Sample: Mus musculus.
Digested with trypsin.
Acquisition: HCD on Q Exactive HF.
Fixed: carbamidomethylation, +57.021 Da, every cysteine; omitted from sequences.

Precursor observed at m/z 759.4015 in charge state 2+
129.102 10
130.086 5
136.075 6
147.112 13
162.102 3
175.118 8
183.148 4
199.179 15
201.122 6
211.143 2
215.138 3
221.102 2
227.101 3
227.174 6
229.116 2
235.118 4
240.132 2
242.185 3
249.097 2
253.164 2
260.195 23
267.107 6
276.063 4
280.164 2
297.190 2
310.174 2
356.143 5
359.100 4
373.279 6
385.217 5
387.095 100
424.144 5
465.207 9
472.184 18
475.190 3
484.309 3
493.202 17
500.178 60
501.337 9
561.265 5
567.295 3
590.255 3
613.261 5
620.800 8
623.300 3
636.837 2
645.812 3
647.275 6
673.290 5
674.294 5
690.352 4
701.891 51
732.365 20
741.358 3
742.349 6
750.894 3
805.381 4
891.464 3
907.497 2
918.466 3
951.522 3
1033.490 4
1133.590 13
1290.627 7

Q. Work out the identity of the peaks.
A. 175.118 y1, 907.497 y7, 1133.590 y9, 701.891 y11 2+, 229.116 b2, 385.217 b3, 951.522 b8, 636.837 y10-NH3 2+, 201.122 a2, 750.894 parent-NH3 2+, 136.075 immonium Y

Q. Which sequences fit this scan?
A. DIRPENIIYQTR
Conf.: 99%
Lower-ranked matches: none close

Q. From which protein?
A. Titin (Ttn, A2ASS6), residues 33160 to 33171.